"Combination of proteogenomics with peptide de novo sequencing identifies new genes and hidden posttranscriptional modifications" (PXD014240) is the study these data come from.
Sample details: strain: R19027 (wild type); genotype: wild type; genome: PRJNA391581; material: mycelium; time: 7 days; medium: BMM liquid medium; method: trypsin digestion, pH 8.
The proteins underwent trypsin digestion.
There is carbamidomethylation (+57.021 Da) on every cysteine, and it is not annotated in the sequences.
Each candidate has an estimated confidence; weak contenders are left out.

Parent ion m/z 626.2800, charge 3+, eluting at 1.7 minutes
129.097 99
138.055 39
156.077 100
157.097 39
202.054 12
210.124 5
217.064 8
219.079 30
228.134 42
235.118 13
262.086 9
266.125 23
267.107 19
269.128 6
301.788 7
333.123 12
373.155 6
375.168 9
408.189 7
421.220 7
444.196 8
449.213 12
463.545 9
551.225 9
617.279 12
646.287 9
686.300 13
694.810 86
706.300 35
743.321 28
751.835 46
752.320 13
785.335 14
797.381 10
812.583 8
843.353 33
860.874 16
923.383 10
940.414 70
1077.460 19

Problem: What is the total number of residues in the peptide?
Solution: 18 amino acid residues.

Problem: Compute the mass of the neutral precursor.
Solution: Mass (neutral) 1875.818 Da, computed as (m/z − 1.00728) × 3.

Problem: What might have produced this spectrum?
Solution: GVAM[Oxidation]NPVDHPHGGGNHQH
Chance of being right: 0.99
Lower-ranked matches: none

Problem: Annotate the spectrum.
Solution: 156.08 -> y1, 694.81 -> y13²⁺, 940.41 -> y9, 751.84 -> y14²⁺, 228.13 -> b3, 157.10 -> b2, 706.30 -> y7, 843.35 -> y8, 219.08 -> internal-AM[Oxidation], 743.32 -> y14-NH3²⁺, 266.13 -> y2-H2O, 267.11 -> y2-NH3, 1077.46 -> y10, 860.87 -> y16²⁺, 235.12 -> internal-HP, 686.30 -> y13-NH3²⁺, 333.12 -> internal-AM[Oxidation]N, 449.21 -> internal-PVDH, 923.38 -> y9-NH3, 646.29 -> y12²⁺, 375.17 -> b4, 262.09 -> internal-M[Oxidation]N, 210.12 -> b3-H2O

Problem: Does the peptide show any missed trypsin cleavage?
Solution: No missed sites.